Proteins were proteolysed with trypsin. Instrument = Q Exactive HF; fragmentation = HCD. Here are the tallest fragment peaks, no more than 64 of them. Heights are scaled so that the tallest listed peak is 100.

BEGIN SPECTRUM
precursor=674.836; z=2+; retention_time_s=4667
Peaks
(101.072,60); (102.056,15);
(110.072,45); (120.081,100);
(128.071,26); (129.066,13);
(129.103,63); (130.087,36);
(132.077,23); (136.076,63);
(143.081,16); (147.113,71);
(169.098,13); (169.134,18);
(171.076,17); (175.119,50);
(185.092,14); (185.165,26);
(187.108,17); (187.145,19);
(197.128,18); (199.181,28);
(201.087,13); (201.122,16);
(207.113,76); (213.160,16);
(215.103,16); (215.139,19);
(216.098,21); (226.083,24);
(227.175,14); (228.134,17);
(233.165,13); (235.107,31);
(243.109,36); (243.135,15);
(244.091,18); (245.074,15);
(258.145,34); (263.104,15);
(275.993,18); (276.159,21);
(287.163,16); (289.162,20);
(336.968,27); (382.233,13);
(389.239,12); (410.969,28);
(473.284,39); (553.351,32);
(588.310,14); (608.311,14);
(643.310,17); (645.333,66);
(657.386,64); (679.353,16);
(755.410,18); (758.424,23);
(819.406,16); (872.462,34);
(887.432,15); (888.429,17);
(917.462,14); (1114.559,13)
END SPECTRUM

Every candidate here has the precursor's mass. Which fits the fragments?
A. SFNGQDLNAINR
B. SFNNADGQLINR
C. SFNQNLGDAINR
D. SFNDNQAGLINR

Answer: C

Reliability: very high, 99%
Marked peaks: immonium Q 101.07 | immonium F 120.08 | y_1 175.12 | a_2 207.11 | b_2 235.11 | internal GDA 244.09 | y_2 289.16 | y_4 473.28 | y_5 588.31 | y_6 645.33 | y_7 758.42 | y_8 872.46 | y_10 1114.56